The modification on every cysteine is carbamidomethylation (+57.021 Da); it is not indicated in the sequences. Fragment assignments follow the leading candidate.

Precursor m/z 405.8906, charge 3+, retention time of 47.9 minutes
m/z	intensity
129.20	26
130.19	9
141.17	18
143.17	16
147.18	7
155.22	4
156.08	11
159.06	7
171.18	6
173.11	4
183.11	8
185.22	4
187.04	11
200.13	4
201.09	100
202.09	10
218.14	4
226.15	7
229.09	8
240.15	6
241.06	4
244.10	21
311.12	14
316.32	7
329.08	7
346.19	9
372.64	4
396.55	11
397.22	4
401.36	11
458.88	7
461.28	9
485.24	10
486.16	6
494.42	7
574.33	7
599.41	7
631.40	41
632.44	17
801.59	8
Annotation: 147.18 is y1, 218.14 is y2, 346.19 is y3, 461.28 is y4, 574.33 is y5, 631.40 is y6, 316.32 is y6++, 801.59 is y8, 401.36 is y8++, 458.88 is y9++, 494.42 is y10++, 229.09 is b2, 129.20 is y1-H2O, 200.13 is y2-H2O, 485.24 is y10-H2O++, 397.22 is b4-H2O, 201.09 is a2, 632.44 is y6 isotope
Matches:
* DIADGLGLDKAK [99%]
Formula: C52H90N14O19
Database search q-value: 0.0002
Neutral mass: 1214.650 Da
Order not shown by the fragments: D1-I2, G5-L6

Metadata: The sample analysed here came from Methylorubrum extorquens PA1. Sample conditions: strain: PA1; material: bacterial cells; setting: in planta (Arabidopsis thaliana phyllosphere). Protease used: trypsin. The instrument in this experiment was Orbitrap Fusion; ions were fragmented by HCD. Low-resolution MS/MS; allow 0.5 m/z on fragment masses.